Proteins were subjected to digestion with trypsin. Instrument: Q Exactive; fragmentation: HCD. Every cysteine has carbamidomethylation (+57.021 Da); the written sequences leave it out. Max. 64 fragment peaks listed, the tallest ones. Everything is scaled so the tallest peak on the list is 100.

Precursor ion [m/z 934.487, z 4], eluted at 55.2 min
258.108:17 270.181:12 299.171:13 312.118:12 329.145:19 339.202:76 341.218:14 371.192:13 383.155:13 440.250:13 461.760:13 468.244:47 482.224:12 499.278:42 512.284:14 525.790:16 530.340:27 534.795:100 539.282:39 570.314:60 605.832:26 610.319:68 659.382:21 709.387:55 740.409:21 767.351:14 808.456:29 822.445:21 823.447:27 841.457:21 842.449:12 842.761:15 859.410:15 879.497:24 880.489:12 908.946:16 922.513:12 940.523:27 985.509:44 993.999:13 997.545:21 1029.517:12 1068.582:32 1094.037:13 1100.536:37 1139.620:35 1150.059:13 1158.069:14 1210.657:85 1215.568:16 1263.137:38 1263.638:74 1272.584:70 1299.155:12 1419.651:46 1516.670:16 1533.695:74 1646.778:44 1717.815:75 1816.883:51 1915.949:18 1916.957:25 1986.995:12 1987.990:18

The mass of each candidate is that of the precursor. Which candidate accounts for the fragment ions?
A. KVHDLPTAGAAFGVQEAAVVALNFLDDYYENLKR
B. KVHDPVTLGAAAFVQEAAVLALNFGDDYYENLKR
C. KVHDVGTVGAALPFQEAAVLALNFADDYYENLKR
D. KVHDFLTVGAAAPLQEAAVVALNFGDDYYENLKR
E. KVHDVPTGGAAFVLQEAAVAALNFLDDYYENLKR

Selected: D, KVHDFLTVGAAAPLQEAAVVALNFGDDYYENLKR. Match counts for b and y ions: 6 for A, 14 for B, 6 for C, 33 for D and 6 for E.

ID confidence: 99%
Annotated peaks:
258.108 → internal QE
270.181 → internal AVV
299.171 → internal ALN
329.145 → internal QEA
339.202 → internal PLQ
341.218 → internal AAVV
371.192 → internal LQE
461.760 → b8-H2O²⁺
468.244 → internal PLQE
499.278 → b9²⁺
525.790 → b10-H2O²⁺
530.340 → y4
534.795 → b10²⁺
539.282 → internal PLQEA
570.314 → b11²⁺
605.832 → b12²⁺
610.319 → internal PLQEAA
659.382 → y5
740.409 → b6
767.351 → y12²⁺
822.445 → y6
823.447 → b7-H2O
841.457 → b7
859.410 → y14²⁺
908.946 → y15²⁺
922.513 → b8-H2O
940.523 → b8
985.509 → y7
993.999 → y17²⁺
997.545 → b9
1029.517 → y18²⁺
1068.582 → b10
1094.037 → y19²⁺
1100.536 → y8
1139.620 → b11
1158.069 → y20²⁺
1210.657 → b12
1215.568 → y9
1263.137 → y22²⁺
1263.638 → y22²⁺ iso1
1272.584 → y10
1419.651 → y11
1516.670 → y12-NH3
1533.695 → y12
1646.778 → y13
1717.815 → y14
1816.883 → y15
1915.949 → y16
1916.957 → y16 iso1
1986.995 → y17
1987.990 → y17 iso1